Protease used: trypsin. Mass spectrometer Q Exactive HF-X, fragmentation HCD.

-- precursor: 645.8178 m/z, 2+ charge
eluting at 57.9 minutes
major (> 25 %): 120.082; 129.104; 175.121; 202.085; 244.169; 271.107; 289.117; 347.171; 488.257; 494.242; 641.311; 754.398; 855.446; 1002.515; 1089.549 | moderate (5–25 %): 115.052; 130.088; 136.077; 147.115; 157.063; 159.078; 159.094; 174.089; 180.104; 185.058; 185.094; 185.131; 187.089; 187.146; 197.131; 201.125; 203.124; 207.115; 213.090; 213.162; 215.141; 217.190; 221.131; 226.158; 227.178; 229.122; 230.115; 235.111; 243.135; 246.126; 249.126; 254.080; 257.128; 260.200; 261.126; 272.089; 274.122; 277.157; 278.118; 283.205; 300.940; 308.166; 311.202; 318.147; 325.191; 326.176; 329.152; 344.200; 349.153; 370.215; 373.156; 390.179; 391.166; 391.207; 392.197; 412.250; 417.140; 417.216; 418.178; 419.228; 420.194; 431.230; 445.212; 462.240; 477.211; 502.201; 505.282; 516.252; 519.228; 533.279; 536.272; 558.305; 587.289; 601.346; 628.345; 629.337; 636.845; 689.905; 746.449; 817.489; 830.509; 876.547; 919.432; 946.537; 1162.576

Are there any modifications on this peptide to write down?
No, there is none to report.

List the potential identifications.
SNSFTLFFGDR (confident, 99%)

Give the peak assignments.
120.08 imm(F), 174.09 a2, 175.12 y1, 185.06 b2-NH3, 187.15 int TL-CO, 197.13 int TL-H2O, 202.09 b2, 207.12 int SF-CO, 215.14 int TL, 221.13 int FT-CO, 235.11 int SF, 249.13 int FT, 261.13 a3, 271.11 b3-H2O, 272.09 b3-NH3, 289.12 b3, 347.17 y3, 349.15 int NSF, 418.18 b4-H2O, 477.21 y4-NH3, 494.24 y4, 519.23 b5-H2O, 536.27 y9-H2O 2+, 641.31 y5, 754.40 y6, 855.45 y7, 1002.52 y8, 1089.55 y9